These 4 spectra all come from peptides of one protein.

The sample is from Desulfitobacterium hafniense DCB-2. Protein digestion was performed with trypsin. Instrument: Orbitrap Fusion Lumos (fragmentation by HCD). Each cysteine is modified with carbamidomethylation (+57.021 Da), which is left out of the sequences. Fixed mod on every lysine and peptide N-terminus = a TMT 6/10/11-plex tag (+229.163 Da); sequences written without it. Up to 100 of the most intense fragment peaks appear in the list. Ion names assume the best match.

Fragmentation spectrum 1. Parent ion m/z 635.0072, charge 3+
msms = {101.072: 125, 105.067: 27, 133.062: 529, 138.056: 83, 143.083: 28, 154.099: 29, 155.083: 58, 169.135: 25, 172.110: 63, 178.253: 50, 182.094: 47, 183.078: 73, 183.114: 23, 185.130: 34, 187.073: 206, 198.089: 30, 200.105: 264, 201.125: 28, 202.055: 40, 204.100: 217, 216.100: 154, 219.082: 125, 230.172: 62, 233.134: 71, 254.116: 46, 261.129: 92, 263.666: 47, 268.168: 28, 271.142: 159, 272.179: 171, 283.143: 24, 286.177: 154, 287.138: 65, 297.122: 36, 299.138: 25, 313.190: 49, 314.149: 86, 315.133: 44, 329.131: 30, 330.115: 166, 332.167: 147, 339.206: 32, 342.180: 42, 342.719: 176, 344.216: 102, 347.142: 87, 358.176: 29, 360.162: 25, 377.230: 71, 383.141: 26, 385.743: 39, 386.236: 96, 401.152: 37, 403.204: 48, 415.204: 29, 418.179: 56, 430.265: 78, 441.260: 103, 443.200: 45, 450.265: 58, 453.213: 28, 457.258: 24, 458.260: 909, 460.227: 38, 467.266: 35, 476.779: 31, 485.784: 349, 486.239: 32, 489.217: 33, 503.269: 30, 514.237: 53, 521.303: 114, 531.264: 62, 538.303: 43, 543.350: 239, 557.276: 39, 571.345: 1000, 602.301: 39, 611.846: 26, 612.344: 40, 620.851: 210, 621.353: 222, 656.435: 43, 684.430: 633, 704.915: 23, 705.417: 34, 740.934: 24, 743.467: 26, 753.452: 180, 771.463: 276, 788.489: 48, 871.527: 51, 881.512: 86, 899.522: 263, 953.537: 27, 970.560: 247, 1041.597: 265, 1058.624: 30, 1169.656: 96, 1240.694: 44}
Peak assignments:
- 133.062: y1+ +N
- 204.100: y2+ +A
- 344.216: b1+ +N
- 458.260: b2+ +N
- 571.345: b3+ +I
- 684.430: b4+ +L
- 771.463: b5+ +S
- 899.522: b6+ +Q
- 970.560: b7+ +A
- 1041.597: b8+ +A
- 1169.656: b9+ +Q
- 1240.694: b10+ +A
- 187.073: y2-NH3+
- 314.149: y3-H2O+
- 315.133: y3-NH3+
- 753.452: b5-H2O+
- 881.512: b6-H2O+
- 953.537: b7-NH3+
- 430.265: a2+
- 543.350: a3+
- 656.435: a4+
- 743.467: a5+
- 871.527: a6+
- 143.083: int AA
- 172.110: int QA-CO
- 183.114: int LS-H2O
- 185.130: int LA
- 198.089: int SQ-H2O
- 200.105: int QA
- 201.125: int LS
- 216.100: int SQ
- 219.082: int AM(ox)
- 233.134: int M(ox)L-CO
- 261.129: int M(ox)L
- 271.142: int QAA
- 287.138: int SQA
- 313.190: int LAQ
- 332.167: int AM(ox)L
- 342.180: int AAQA
- 347.142: int QAM(ox)
- 358.176: int SQAA
- 403.204: int AM(ox)LA
- 418.179: int AQAM(ox)
- 460.227: int QAM(ox)L
- 101.072: imm(Q)
- 230.172: whole tag
Best hit: NNILSQAAQAM(ox)LAQAN
Confidence: almost certain

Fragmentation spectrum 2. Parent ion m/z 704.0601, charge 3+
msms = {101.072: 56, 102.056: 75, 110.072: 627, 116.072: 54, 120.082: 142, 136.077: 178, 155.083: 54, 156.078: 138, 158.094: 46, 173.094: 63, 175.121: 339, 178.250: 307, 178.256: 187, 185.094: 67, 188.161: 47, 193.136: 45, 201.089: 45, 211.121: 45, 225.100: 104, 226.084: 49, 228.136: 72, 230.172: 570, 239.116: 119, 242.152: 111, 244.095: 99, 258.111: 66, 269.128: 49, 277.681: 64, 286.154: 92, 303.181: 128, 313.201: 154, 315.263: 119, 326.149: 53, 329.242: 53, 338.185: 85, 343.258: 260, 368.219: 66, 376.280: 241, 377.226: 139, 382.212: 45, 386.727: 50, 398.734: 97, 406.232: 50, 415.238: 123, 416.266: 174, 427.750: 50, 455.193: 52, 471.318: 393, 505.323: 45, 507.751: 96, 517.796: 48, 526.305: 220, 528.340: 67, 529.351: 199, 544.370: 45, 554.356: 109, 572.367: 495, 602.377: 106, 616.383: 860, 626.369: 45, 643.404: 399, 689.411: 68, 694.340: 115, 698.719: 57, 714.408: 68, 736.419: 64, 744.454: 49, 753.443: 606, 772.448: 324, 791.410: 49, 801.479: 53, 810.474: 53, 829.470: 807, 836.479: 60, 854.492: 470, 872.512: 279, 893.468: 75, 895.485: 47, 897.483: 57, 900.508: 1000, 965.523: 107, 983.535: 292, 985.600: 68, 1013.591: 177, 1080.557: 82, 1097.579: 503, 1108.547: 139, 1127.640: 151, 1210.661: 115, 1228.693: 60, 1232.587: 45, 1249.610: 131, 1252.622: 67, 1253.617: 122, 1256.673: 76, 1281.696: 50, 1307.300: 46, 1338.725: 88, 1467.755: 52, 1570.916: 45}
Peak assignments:
- 175.121: y1+ +R
- 303.181: y2+ +Q
- 416.266: y3+ +L
- 529.351: y4+ +I
- 616.383: y5+ +S
- 753.443: y6+ +H
- 377.226: y6++
- 854.492: y7+ +T
- 427.750: y7++
- 983.535: y8+ +E
- 1097.579: y9+ +N
- 1210.661: y10+ +L
- 1281.696: y11+ +A
- 1338.725: y12+ +G
- 343.258: b1+ +I
- 471.318: b2+ +Q
- 572.367: b3+ +T
- 643.404: b4+ +A
- 772.448: b5+ +E
- 829.470: b6+ +G
- 900.508: b7+ +A
- 1013.591: b8+ +L
- 1127.640: b9+ +N
- 1256.673: b10+ +E
- 791.410: b13++ +THS
- 158.094: y1-NH3+
- 286.154: y2-NH3+
- 736.419: y6-NH3+
- 368.219: y6-H2O++
- 836.479: y7-H2O+
- 965.523: y8-H2O+
- 1080.557: y9-NH3+
- 554.356: b3-H2O+
- 315.263: a1+
- 544.370: a3+
- 744.454: a5+
- 801.479: a6+
- 872.512: a7+
- 985.600: a8+
- 1228.693: a10+
- 155.083: int TA-H2O
- 173.094: int TA
- 201.089: int AE
- 211.121: int TH-CO
- 225.100: int HS
- 226.084: int NE-H2O
- 228.136: int LN
- 239.116: int TH
- 242.152: int LQ
- 244.095: int NE
- 258.111: int AEG
- 326.149: int THS
- 338.185: int HSI
- 455.193: int ETHS
- 101.072: imm(Q)
- 102.056: imm(E)
- 110.072: imm(H)
- 230.172: whole tag
Best hit: IQTAEGALNETHSILQR
Confidence: almost certain

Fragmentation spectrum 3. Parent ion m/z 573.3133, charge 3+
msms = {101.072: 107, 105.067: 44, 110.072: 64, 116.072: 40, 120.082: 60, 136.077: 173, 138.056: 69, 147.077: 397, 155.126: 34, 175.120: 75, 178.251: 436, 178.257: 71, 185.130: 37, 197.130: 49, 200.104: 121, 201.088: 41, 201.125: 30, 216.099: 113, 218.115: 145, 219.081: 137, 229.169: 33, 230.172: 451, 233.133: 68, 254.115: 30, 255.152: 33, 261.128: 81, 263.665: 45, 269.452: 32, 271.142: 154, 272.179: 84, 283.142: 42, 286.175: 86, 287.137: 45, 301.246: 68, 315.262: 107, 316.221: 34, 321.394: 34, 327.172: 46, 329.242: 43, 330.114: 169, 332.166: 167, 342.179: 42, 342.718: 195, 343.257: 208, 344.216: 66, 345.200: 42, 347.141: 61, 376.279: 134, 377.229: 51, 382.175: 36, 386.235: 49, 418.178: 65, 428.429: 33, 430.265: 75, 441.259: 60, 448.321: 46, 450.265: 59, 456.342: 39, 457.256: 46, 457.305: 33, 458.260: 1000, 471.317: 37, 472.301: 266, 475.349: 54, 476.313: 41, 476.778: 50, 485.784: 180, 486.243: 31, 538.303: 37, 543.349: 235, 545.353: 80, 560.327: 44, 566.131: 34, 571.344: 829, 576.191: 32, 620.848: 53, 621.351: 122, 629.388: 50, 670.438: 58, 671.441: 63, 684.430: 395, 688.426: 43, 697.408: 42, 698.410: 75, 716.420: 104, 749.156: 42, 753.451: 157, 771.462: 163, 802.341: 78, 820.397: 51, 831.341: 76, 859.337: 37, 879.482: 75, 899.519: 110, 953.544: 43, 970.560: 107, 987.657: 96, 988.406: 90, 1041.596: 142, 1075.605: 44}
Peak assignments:
- 147.077: y1+ +Q
- 218.115: y2+ +A
- 344.216: b1+ +N
- 458.260: b2+ +N
- 571.344: b3+ +I
- 684.430: b4+ +L
- 771.462: b5+ +S
- 899.519: b6+ +Q
- 970.560: b7+ +A
- 1041.596: b8+ +A
- 200.104: y2-H2O+
- 201.088: y2-NH3+
- 753.451: b5-H2O+
- 316.221: a1+
- 430.265: a2+
- 543.349: a3+
- 271.142: int QAA
- 287.137: int SQA
- 332.166: int AM(ox)L
- 342.179: int AAQA
- 347.141: int QAM(ox)
- 418.178: int AQAM(ox)
- 101.072: imm(Q)
- 230.172: whole tag
Best hit: NNILSQAAQAM(ox)LAQ
Confidence: almost certain

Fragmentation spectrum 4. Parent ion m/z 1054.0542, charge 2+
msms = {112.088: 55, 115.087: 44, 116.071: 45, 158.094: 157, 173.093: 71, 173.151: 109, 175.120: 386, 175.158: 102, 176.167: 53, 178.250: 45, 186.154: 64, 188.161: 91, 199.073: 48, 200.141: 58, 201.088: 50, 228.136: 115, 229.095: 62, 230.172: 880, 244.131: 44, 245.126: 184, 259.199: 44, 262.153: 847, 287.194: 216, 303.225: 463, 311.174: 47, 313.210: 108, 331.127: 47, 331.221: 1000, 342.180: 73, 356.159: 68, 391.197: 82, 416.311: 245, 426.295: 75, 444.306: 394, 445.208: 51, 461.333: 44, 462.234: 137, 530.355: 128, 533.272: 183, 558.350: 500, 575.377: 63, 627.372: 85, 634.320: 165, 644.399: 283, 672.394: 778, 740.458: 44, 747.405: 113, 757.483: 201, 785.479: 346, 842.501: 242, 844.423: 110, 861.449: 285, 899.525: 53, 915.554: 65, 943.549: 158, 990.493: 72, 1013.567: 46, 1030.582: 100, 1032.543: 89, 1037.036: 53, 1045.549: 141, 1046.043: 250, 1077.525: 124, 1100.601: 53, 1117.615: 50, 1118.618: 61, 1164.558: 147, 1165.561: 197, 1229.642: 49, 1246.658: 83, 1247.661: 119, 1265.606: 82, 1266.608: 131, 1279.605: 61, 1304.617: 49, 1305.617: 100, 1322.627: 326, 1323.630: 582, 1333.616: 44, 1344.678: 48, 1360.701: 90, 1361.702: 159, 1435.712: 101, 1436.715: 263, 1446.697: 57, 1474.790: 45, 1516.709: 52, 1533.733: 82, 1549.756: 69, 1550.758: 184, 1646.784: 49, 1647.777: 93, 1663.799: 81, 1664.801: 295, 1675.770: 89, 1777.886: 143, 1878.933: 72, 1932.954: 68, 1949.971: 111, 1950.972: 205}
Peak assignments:
- 175.120: y1+ +R
- 262.153: y2+ +S
- 391.197: y3+ +E
- 462.234: y4+ +A
- 533.272: y5+ +A
- 634.320: y6+ +T
- 747.405: y7+ +L
- 861.449: y8+ +N
- 990.493: y9+ +E
- 1077.525: y10+ +S
- 1164.558: y11+ +S
- 1265.606: y12+ +T
- 1322.627: y13+ +G
- 1435.712: y14+ +L
- 1549.756: y15+ +N
- 1663.799: y16+ +N
- 331.221: b1+ +T
- 444.306: b2+ +I
- 558.350: b3+ +N
- 672.394: b4+ +N
- 785.479: b5+ +L
- 842.501: b6+ +G
- 943.549: b7+ +T
- 1030.582: b8+ +S
- 1117.615: b9+ +S
- 1246.658: b10+ +E
- 1360.701: b11+ +N
- 158.094: y1-NH3+
- 245.126: y2-NH3+
- 445.208: y4-NH3+
- 844.423: y8-NH3+
- 1304.617: y13-H2O+
- 1646.784: y16-NH3+
- 426.295: b2-H2O+
- 303.225: a1+
- 416.311: a2+
- 530.355: a3+
- 644.399: a4+
- 757.483: a5+
- 915.554: a7+
- 1045.549: parent-NH3++
- 173.093: int TA
- 200.141: int IN-CO
- 201.088: int AE
- 228.136: int IN
- 229.095: int NN
- 244.131: int TAA
- 331.127: int SEN
- 342.180: int INN
- 112.088: imm(R-NH3)
- 230.172: whole tag
- 1046.043: parent-NH3++ iso1
- 1118.618: b9+ iso1
- 1165.561: y11+ iso1
- 1247.661: b10+ iso1
- 1647.777: y16-NH3+ iso1
Best hit: TINNLGTSSENLTAAESR
Confidence: almost certain

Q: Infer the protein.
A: Flagellin (Dhaf_4189, B8FTV4).

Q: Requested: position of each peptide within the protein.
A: IQTAEGALNETHSILQR (73-89), TINNLGTSSENLTAAESR (326-343), NNILSQAAQAMLAQ (359-372), NNILSQAAQAMLAQAN (359-374).

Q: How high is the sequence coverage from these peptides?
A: Residue count: 51 covered of 385 total (13%).